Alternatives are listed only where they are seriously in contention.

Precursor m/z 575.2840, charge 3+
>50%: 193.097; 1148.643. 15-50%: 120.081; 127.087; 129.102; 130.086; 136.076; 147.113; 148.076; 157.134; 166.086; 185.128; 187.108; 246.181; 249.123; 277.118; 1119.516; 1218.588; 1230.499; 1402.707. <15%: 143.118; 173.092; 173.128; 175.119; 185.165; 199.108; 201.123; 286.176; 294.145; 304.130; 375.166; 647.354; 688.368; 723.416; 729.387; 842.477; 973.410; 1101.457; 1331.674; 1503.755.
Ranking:
- [+57.0215]-YTALVDQEEKEDVK (confidence 85%)
Modified residues: carbamidomethylation on the N-terminus
Formula: C74H118N18O29
Monoisotopic mass: 1722.8312 Da
Error: -0.6 ppm
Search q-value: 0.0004
Source protein: ATP synthase peripheral stalk subunit d, mitochondrial (Atp5pd, Q9DCX2)
Species: Mus musculus
Residues whose order the peaks leave open: D6-D12
Labelled peaks:
147.113	y(1)
246.181	y(2)
1119.516	y(9)
1218.588	y(10)
1331.674	y(11)
1402.707	y(12)
1503.755	y(13)
129.102	y(1)-H2O
130.086	y(1)-NH3
729.387	y(6)-H2O
304.130	b(2)-H2O
375.166	b(3)-H2O
193.097	a(1)
294.145	a(2)
157.134	internal AL-CO
173.092	internal TA
185.128	internal AL
286.176	internal TAL
136.076	imm Y

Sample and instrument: The sample was taken from Mus musculus. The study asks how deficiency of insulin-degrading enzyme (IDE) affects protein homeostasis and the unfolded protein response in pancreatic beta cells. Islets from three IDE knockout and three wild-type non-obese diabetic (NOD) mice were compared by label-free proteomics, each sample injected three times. Islets (~100 per mouse) lysed in RIPA, ethanol-precipitated, reduced/alkylated (TCEP/CAA), trypsin digested; nanoLC on 50 cm C18 column, 180 min gradient, Q Exactive Plus, top-10 data-dependent HCD, triplicate injections. Sample conditions: strain: NOD; material: pancreatic islets. Peptides were produced with trypsin as the protease. Fragments with a clear isotope pattern were recalculated as singly charged ions.